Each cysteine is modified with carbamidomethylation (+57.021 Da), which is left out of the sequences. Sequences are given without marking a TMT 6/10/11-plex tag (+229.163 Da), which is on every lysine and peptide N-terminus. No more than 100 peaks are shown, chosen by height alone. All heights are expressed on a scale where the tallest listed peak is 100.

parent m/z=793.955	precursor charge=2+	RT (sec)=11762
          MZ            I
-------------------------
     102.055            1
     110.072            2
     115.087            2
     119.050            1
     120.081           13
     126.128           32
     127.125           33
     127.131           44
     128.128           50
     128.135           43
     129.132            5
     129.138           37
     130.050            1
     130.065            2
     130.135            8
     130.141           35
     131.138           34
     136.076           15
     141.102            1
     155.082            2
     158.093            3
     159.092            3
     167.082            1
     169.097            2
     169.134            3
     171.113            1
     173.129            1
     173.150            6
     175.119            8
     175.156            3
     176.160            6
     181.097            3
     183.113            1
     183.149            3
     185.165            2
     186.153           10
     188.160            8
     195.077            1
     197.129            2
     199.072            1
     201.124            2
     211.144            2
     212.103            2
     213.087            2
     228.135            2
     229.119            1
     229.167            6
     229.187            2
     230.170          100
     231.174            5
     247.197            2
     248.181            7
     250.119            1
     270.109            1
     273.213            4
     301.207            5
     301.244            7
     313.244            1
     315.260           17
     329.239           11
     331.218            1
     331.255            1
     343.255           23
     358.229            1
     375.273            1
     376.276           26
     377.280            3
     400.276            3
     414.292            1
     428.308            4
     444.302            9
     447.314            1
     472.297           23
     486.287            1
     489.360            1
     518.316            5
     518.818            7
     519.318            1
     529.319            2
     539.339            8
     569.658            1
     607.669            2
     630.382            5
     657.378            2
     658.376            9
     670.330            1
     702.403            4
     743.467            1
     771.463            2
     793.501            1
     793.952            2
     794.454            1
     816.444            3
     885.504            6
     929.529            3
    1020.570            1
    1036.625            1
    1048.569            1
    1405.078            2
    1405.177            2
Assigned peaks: 376.276 y1; 539.339 y2; 702.403 y3; 816.444 y4; 929.529 y5; 343.255 b1; 472.297 b2; 658.376 b3; 771.463 b4; 885.504 b5; 1048.569 b6; 315.260 a1; 444.302 a2; 630.382 a3; 743.467 a4; 1020.570 a6; 793.952 p(2+); 102.055 immonium E; 136.076 immonium Y; 159.092 immonium W; 230.170 intact tag; 126.128 reporter; 127.125 reporter; 127.131 reporter; 128.128 reporter; 128.135 reporter; 129.132 reporter; 129.138 reporter; 130.135 reporter; 130.141 reporter; 131.138 reporter; 231.174 intact tag+i; 377.280 y1+i; 794.454 p(2+)+i
Peptide: LEWLNYYK
Estimated confidence: 0.99
Modifications: only the fixed ones
Elemental formula: C72[13C]8H117N13[15N]2O18
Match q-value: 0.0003
Source protein: Uncharacterized protein (EMIHUDRAFT_471657, R1FB14)
Position in protein: 289-296
Species: Emiliania huxleyi
Neutral mass: 1585.895 Da

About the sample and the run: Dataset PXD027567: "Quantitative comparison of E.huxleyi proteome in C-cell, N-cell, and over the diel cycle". The sample is from Emiliania huxleyi. Cleaved with trypsin. Which instrument and fragmentation? Q Exactive HF and HCD.